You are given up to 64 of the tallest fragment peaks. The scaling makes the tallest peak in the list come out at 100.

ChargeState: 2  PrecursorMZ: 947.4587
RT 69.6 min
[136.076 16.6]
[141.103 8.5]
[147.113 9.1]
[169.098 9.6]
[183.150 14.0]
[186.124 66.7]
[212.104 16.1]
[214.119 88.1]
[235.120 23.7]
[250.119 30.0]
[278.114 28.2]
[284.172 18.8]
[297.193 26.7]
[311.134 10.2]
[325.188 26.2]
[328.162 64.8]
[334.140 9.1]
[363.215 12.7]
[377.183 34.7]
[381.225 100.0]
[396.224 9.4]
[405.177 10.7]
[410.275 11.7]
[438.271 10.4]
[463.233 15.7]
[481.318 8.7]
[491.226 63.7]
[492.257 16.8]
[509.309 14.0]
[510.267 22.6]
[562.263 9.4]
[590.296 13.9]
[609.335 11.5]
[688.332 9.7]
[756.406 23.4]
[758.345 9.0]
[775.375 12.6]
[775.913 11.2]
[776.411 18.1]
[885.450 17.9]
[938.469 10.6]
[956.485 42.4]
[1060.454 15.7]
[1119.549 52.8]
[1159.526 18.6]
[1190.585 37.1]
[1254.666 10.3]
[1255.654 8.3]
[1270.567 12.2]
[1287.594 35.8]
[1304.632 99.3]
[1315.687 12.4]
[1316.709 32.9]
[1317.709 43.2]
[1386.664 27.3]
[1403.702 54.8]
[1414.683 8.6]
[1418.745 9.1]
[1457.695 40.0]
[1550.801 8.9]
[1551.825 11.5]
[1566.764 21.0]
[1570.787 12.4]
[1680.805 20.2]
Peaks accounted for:
y3: 381.225
y11: 1304.632
b2: 214.119
a2: 186.124
b3: 328.162
b4: 491.226
y12: 1403.702
y9: 1119.549
y8: 956.485
y10: 1190.585
y11-17: 1287.594
internal VNY: 377.183
internal NY-28: 250.119
internal NY: 278.114
y12-17: 1386.664
internal PH: 235.120
y6: 756.406
y4: 510.267
y13: 1566.764
y14: 1680.805
y2: 284.172
y7: 885.450
y4-18: 492.257
Imm-Y: 136.076
a4: 463.233
b5: 590.296
y3-18: 363.215
b7: 775.375
y5: 609.335
b3-17: 311.134
y1: 147.113
b7-17: 758.345
Assignment: NVNYVNAYAEFVEPHK (confidence 99%)
Molecular formula: C87H124N22O26; Calculated mass: 1892.9057 Da; Precursor mass error: -1.5 ppm; Share of listed intensity explained: 70%; Taxon: Danio rerio; Order not shown by the fragments: N1-V2
Probable second peptide in the scan: GGPIIAVQVENEYGSYAK (2+, m/z 947.98): b3 212.104, b4 325.188, b5 438.271, b6 509.309, y6 688.332, y9 1060.454, y10 1159.526, y13 1457.695, y14 1570.787

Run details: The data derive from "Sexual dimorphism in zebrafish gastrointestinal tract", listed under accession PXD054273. This one is from Danio rerio. Conditions of this sample: material: gastrointestinal tract. enzyme=trypsin. The peptide ions were fragmented by HCD; the mass spectrometer was Q Exactive HF.